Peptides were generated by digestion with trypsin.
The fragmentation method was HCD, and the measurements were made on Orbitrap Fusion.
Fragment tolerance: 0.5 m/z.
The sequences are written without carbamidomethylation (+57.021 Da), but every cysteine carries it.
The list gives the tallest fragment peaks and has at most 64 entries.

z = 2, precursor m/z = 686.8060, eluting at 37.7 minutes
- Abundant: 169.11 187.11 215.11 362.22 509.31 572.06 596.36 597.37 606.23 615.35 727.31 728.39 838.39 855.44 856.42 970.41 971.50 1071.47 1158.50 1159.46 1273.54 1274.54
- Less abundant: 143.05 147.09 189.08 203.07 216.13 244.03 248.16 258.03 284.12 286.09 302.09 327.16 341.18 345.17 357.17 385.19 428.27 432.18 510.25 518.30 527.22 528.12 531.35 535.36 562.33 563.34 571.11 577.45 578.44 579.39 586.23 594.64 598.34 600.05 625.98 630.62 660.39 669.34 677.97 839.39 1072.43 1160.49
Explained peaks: [(147.09, "y1+"), (187.11, "a2+"), (215.11, "b2+"), (248.16, "y2+"), (284.12, "b3-H2O+"), (302.09, "b3+"), (345.17, "y3-NH3+"), (362.22, "y3+"), (385.19, "b4-H2O+"), (428.27, "y7++"), (509.31, "y4+"), (518.30, "b5+"), (596.36, "y5+"), (597.37, "y5+ 13C"), (677.97, "precursor-H2O++"), (727.31, "y6+"), (728.39, "y6+ 13C"), (855.44, "y7+"), (970.41, "y8+"), (971.50, "y8+ 13C"), (1071.47, "y9+"), (1072.43, "y9+ 13C"), (1158.50, "y10+"), (1273.54, "y11+"), (1274.54, "y11+ 13C")]
Potential peptides:
#1 VDSTDQMSFNTK [99%]
Precursor mass error: -0.1 ppm
Intensity explained: 54%
Neutral mass: 1371.597 Da
Termini: one end was not made by the enzyme
Order not shown by the fragments: none